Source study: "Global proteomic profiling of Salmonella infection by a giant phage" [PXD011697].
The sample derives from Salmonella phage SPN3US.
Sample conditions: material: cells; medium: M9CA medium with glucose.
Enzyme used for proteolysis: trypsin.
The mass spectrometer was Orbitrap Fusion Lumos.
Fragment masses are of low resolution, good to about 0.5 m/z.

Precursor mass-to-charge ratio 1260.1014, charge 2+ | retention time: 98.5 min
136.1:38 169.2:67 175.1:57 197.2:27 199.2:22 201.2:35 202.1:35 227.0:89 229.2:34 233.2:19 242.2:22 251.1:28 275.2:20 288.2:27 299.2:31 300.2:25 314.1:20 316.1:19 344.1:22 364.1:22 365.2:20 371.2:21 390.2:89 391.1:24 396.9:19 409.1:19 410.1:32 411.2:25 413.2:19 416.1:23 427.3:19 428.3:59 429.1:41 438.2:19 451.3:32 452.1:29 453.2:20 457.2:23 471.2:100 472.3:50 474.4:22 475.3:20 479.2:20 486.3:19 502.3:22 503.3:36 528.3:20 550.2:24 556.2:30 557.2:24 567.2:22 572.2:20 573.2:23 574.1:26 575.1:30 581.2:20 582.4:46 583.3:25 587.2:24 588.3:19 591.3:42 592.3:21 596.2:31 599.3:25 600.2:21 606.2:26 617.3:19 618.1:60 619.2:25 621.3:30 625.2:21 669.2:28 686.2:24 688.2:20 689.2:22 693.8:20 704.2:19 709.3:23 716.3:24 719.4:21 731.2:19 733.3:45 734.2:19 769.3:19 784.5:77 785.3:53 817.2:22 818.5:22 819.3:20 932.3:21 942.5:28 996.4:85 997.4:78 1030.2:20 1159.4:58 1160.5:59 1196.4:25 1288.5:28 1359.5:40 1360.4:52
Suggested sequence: SNPEYIDDLIAEYPDYAVYIR
Confidence: 0.99
Modified residues: none
Formula: C116H167N25O38
Calculated monoisotopic mass: 2518.1904 Da
Mass error: -0.8 ppm
Bond coverage: 15 of 20
Protein match: Putative virion structural protein 9 (SPN3US_0082, G5DEH5)
Protein positions: 94-114
Observed mass: 2518.188 Da
Order not shown by the fragments: S1-N2, D7-I10, P14-D15
Peak assignments: 136.1 (imm(Y)), 175.1 (y_1), 202.1 (b_2), 288.2 (y_2), 299.2 (b_3), 410.1 (b_4-H2O), 428.3 (b_4), 451.3 (y_3), 550.2 (y_4), 573.2 (b_5-H2O), 574.1 (b_5-NH3), 591.3 (b_5), 592.3 (b_5 isotope), 621.3 (y_5), 686.2 (b_6-H2O), 704.2 (b_6), 784.5 (y_6), 996.4 (y_8), 1159.4 (y_9), 1160.5 (b_10), 1288.5 (y_10), 1359.5 (y_11), 1360.4 (b_12)